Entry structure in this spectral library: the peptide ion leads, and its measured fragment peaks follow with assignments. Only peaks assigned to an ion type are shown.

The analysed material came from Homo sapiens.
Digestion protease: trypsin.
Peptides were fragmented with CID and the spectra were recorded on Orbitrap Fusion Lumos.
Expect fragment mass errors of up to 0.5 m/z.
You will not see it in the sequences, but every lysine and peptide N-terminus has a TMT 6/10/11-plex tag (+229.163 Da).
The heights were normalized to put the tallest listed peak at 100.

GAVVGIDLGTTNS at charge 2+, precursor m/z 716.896
321.13	2	y3
422.06	2	y4
457.15	10	b3
461.00	3	y5-H2O
479.04	5	y5
556.12	10	b4
592.23	8	y6
613.18	6	b5
689.02	5	y7-H2O
690.20	10	y7-NH3
707.65	100	p-H2O++
726.33	26	b6
727.34	5	b6 M+1
841.44	12	b7
842.46	5	b7 M+1
877.20	7	y9
954.44	18	b8
955.48	6	b8 M+1
976.29	6	y10
977.34	2	y10 M+1
1011.44	6	b9
1012.42	2	b9 M+1
1112.49	13	b10
1113.53	4	b10 M+1
1213.47	9	b11
1214.51	4	b11 M+1
Estimated probability: 99%

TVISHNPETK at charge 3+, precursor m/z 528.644
352.20	14	y4++
384.15	19	b5++
441.21	100	b6++
477.14	8	y2
522.69	28	p-H2O+++
554.14	6	b8++
606.21	5	y3
630.30	5	b4
703.30	55	y4
704.40	12	y4 M+1
767.25	8	b5
768.24	3	b5 M+1
817.37	3	y5
881.26	6	b6
Estimated probability: 99%